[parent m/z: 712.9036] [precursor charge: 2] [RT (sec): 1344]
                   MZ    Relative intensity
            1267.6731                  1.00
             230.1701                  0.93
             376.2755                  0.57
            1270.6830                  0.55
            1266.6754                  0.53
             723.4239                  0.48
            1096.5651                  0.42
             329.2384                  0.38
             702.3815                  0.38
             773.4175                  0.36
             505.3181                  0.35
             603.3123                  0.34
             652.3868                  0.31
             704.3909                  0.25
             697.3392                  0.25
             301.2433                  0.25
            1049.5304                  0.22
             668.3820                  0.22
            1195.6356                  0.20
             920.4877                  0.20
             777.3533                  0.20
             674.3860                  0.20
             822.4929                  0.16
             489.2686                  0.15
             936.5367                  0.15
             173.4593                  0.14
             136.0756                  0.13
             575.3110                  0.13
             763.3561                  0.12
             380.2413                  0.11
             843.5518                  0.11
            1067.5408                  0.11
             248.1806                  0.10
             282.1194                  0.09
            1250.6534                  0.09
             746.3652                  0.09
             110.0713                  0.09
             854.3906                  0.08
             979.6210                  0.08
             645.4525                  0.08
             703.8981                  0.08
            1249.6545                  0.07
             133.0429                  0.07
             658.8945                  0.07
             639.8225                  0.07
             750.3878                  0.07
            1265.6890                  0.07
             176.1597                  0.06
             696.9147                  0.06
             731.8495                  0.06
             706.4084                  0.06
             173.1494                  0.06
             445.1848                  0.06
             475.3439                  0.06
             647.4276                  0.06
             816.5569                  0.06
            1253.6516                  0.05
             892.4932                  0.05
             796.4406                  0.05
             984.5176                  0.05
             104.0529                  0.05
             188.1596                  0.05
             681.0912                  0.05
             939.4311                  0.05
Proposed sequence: [+229.1629]-VC[+57.0215]NVAFEK[+229.1629] (confident)
PTMs: a TMT 6/10/11-plex tag on the N-terminus, carbamidomethylation on C2 and a TMT 6/10/11-plex tag on K8
Elemental formula: C58[13C]8H107N13[15N]2O17S
Monoisotopic mass: 1423.7899 Da
Error: +1.9 ppm
Intensity explained: 53%
Backbone bonds with an ion: 7 of 7
Taxon: Homo sapiens
Precursor neutral mass: 1423.793 Da
Order not fixed by the main ion series: none
Peak identities: Imm-C(cam) at 133.0429; tag ion at 230.1701; a1 at 301.2433; b1 at 329.2384; y1 at 376.2755; int C[+57.0215]NVA at 445.1848; b2 at 489.2686; y2 at 505.3181; b3 at 603.3123; y3 at 652.3868; a4 at 674.3860; b4 at 702.3815; parent-H2O++ at 703.8981; parent-NH3++ at 704.3909; y4 at 723.4239; b5 at 773.4175; y5 at 822.4929; a6 at 892.4932; b6 at 920.4877; y6 at 936.5367; b7 at 1049.5304; y7 at 1096.5651

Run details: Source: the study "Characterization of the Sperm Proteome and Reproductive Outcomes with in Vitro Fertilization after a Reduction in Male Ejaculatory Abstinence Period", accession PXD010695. Source organism: Homo sapiens. Sample conditions: material: sperm from semen; clinical group: normal. The peptides result from digestion with trypsin. The peptide ions were fragmented by HCD; the mass spectrometer was Orbitrap Fusion.